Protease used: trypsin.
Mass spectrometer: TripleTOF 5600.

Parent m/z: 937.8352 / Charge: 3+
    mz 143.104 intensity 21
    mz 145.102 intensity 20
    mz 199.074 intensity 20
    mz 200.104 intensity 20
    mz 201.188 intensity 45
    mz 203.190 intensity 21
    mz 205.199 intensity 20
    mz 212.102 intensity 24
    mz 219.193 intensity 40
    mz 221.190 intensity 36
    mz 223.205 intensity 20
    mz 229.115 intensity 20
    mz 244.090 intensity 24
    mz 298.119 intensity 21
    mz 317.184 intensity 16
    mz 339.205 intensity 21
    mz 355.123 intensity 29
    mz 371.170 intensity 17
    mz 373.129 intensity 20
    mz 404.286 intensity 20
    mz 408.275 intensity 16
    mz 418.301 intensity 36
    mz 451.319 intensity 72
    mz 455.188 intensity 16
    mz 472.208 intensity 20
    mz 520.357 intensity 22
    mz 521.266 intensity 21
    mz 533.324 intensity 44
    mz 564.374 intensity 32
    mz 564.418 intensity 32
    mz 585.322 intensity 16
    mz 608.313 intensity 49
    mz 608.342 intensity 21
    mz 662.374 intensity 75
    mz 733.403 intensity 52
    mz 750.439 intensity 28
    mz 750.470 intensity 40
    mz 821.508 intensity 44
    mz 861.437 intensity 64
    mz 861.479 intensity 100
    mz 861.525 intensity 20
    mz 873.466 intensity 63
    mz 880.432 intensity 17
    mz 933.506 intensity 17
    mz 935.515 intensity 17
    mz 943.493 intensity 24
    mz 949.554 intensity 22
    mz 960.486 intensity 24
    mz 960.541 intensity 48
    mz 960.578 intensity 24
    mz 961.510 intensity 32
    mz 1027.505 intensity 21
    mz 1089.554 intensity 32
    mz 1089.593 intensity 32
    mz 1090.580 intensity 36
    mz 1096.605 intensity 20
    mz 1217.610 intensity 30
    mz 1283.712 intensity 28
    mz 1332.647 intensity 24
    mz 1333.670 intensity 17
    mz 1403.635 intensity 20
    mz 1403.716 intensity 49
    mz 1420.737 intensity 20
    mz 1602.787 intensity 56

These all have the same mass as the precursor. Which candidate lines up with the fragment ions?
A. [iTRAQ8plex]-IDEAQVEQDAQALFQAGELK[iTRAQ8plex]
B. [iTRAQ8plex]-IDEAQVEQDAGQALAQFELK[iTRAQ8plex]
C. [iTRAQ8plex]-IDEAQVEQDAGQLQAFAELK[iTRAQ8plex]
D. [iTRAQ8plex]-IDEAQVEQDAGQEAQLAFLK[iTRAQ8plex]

A, i.e. [iTRAQ8plex]-IDEAQVEQDAQALFQAGELK[iTRAQ8plex].

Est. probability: 0.99
Annotation: 418.301 b_1; 451.319 y_1; 533.324 b_2; 662.374 b_3; 733.403 b_4; 750.470 y_4; 821.508 y_5; 861.479 b_5; 943.493 b_6-NH3; 949.554 y_6; 960.541 b_6; 1089.554 b_7; 1217.610 b_8; 1332.647 b_9; 1403.716 b_10; 1602.787 b_12